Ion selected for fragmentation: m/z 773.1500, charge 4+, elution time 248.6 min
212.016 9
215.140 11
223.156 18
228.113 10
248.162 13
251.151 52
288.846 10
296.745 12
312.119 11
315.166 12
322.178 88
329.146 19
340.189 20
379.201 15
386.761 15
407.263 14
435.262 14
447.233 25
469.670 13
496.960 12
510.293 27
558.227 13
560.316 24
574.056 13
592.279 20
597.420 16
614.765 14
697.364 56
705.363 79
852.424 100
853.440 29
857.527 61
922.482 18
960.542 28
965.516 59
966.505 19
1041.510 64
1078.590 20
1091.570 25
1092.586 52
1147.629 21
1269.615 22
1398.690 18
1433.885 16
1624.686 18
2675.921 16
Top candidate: HIPDEIFLLTAEQIAQEVSEQHLSQGR via the M+1 peak
Assignment confidence: fairly high
Mods: none | Chemical formula: C135H214N38O45 | Calculated mass: 3087.5625 Da | Intensity explained: 49% | Protein: NADP-dependent malic enzyme, mitochondrial (ME3, Q16798) | Position in protein: 507-533 | Species: Homo sapiens | Neutral mass: 3088.571 Da (M+1 peak)
Annotation:
215.140 → internal LT
223.156 → a2
251.151 → b2
329.146 → internal AEQ
340.189 → y6-H2O²⁺
447.233 → y4
560.316 → y5
592.279 → b5
697.364 → y6
705.363 → b6
852.424 → b7
965.516 → b8
966.505 → b17-NH3²⁺
1041.510 → y9
1078.590 → b9
1269.615 → y11

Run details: The sample was obtained from Homo sapiens. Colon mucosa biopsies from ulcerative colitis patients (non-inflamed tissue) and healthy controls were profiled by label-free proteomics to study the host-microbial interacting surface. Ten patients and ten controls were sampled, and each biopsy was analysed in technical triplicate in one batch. Experimental condition: material: colon mucosa biopsy (sigmoid); clinical group: healthy control; method: nanoLC C18, Q Exactive Plus, positive DDA, label-free. Cleaved with trypsin. The experiment used HCD for fragmentation.